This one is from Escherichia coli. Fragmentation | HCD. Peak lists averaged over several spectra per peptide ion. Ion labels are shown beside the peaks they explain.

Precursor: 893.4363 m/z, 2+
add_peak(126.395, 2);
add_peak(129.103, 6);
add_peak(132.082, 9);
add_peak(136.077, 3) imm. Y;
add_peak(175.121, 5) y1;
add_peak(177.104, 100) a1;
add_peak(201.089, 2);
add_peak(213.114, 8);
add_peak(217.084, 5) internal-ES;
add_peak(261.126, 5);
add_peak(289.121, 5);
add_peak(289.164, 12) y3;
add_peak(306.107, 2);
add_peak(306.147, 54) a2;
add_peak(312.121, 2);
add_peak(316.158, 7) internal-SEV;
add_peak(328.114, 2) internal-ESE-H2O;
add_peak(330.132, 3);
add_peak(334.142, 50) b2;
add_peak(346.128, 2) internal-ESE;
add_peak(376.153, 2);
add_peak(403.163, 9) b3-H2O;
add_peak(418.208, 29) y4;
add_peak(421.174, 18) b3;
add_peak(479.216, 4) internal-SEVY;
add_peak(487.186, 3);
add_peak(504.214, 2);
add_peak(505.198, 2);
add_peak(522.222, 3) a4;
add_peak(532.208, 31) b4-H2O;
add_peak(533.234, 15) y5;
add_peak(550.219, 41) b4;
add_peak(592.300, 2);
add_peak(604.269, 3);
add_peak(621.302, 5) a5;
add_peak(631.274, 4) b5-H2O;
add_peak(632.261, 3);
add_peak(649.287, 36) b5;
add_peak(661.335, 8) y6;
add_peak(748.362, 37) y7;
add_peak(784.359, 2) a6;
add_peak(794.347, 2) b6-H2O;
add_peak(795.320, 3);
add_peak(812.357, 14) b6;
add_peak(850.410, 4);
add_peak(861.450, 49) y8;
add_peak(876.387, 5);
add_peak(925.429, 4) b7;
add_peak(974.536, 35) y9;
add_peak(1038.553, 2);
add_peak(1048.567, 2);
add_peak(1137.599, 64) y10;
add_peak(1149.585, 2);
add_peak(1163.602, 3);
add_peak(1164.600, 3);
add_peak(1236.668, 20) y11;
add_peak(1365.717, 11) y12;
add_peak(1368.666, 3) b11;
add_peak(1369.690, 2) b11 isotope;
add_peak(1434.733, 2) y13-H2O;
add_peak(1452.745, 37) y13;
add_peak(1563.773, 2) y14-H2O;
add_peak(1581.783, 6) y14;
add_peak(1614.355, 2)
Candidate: [+57.0215]-FESEVYILSKDEGGR (fairly confident, 95%)
Modified residues: carbamidomethylation on the N-terminus
Theoretical neutral mass: 1784.8581 Da
Share of listed intensity explained: 90%
Bonds covered: 13 of 14
Residues whose order the peaks leave open: none